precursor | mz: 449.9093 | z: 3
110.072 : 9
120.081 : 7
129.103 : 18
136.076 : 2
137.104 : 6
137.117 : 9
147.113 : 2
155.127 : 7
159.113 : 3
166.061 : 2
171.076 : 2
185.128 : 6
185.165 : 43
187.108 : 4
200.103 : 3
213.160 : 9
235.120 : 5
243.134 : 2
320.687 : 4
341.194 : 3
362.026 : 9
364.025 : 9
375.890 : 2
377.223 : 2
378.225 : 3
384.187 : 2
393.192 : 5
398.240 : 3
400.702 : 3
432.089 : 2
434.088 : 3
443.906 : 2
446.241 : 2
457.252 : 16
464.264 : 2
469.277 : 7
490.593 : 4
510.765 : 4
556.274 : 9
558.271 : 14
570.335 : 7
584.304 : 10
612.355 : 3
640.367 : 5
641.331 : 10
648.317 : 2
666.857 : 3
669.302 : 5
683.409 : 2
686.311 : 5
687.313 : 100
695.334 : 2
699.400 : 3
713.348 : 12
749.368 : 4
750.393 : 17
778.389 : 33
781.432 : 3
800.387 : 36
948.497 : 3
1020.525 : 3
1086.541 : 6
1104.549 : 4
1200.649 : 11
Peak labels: 110.07 = imm H, 120.08 = imm F, 137.12 = y1-H2O+, 155.13 = y1+, 443.91 = precursor-H2O+++, 446.24 = b7++, 457.25 = y5+, 570.34 = y6+, 641.33 = b5+, 750.39 = a6+, 778.39 = b6+, 948.50 = b8+, 1104.55 = b10-H2O+, 1200.65 = y11+
Assignment: FTR(+10.01)PEHLGSSAK(+8.01)
ID confidence: firm
Mods: a heavy SILAC label on R3 and a heavy SILAC label on K12; Elemental formula: C46[13C]12H92N12[15N]6O18; Theoretical neutral mass: 1346.7062 Da; Precursor mass error: -0.1 ppm; Explained intensity: 25%; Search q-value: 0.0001; Order not shown by the fragments: T2-E5, S9-A11

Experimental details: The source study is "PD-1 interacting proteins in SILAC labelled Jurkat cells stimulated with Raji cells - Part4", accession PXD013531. Organism of origin: Homo sapiens. The sample: strain: Jurkat T cells with heavy-labelled Raji B cells; material: PD-1-OST affinity-purified complexes from cell lysate; extract: Strep-Tactin affinity purification. The protein sample was treated with trypsin for digestion. For these measurements the instrument was Orbitrap Fusion Lumos. These are deconvoluted peaks, so an ion of higher charge, the precursor included, can appear at its 1+ m/z.